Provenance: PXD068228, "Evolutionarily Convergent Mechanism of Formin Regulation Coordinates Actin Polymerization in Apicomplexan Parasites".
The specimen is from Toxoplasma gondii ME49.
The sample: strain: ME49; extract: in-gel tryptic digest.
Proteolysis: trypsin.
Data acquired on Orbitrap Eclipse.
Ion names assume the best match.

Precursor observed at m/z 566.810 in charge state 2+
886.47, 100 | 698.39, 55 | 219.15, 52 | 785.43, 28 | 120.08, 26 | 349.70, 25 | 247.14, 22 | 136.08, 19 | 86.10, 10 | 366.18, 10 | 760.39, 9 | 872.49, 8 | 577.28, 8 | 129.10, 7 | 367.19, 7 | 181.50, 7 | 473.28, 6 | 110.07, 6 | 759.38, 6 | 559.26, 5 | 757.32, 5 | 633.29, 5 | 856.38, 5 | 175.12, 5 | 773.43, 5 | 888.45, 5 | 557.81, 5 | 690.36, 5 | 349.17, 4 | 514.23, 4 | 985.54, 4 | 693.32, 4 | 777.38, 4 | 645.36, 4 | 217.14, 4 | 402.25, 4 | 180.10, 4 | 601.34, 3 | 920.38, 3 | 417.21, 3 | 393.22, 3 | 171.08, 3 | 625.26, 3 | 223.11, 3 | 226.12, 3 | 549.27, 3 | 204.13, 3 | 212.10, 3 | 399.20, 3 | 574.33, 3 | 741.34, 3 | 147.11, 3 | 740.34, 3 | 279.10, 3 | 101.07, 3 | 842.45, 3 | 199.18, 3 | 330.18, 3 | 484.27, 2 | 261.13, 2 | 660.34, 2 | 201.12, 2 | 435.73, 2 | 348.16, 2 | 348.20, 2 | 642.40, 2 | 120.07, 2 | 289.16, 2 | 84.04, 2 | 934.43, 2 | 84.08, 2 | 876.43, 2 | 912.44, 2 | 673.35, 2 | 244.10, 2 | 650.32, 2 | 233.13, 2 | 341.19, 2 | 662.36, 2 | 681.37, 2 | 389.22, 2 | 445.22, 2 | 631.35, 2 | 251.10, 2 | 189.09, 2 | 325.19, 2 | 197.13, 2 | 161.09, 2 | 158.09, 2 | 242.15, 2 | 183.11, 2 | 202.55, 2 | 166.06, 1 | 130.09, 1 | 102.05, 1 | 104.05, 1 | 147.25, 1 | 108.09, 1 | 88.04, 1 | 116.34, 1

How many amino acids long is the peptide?
11 residues long.

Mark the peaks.
175.12 y1; 402.25 y4; 473.28 y5; 601.34 y6; 698.39 y7; 349.70 y7^2; 785.43 y8; 393.22 y8^2; 886.47 y9; 985.54 y10; 247.14 b2; 348.20 b3; 660.34 b6; 158.09 y1-17; 681.37 y7-17; 341.19 y7-17^2; 484.27 y10-18^2; 330.18 b3-18; 417.21 b4-18; 219.15 a2; 557.81 parent-18^2; 161.09 TS-28 internal; 171.08 TS-18 internal; 183.11 VT-18 internal; 189.09 TS internal; 201.12 VT internal; 226.12 PQ internal; 84.04 Q-17 immonium; 86.10 L/I immonium; 101.07 Q immonium; 120.08 F immonium

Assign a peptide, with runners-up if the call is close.
FVTSPQAGGLR
Chance of being right: 99%
Other candidates: -
Probable second peptide in the scan: EVHPNLSYDQM[+15.9949]YGK, charge 3, m/z 566.26; its peaks: 147.11 y1; 204.13 y2; 366.18 b3; 514.23 y4; 577.28 b5; 690.36 b6; 757.32 y6; 920.38 y7